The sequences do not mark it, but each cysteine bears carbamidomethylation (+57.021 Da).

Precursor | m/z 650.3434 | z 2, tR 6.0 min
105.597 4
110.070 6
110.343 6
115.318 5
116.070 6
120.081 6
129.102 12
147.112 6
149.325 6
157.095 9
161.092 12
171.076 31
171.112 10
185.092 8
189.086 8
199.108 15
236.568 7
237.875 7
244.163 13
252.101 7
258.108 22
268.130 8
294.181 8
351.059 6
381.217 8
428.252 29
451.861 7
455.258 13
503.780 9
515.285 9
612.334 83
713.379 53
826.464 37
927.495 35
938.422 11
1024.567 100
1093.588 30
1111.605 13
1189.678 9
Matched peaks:
129.102 → y1-H2O
147.112 → y1
157.095 → int(SP-CO)
161.092 → a2
171.076 → b2-H2O
171.112 → int(PT-CO)
185.092 → int(SP)
189.086 → b2
199.108 → int(PT)
244.163 → y2
258.108 → b3-H2O
428.252 → y4
455.258 → y9-H2O^2+
503.780 → y10-H2O^2+
515.285 → y5
612.334 → y6
713.379 → y7
826.464 → y8
1024.567 → y10
1093.588 → y11-H2O
1111.605 → y11
Plausible peptides:
1. STSPTLTPSPSPK (very high)
Modified residues: none; Monoisotopic mass: 1298.6718 Da; Backbone bonds with an ion: 9 of 12; Observed mass: 1298.672 Da; Order not shown by the fragments: S1-T2, P4-T5, P10-S11

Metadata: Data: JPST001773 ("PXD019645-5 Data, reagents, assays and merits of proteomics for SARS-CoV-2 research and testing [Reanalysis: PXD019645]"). Proteins were subjected to digestion with trypsin. Acquisition instrument: Orbitrap Fusion Lumos.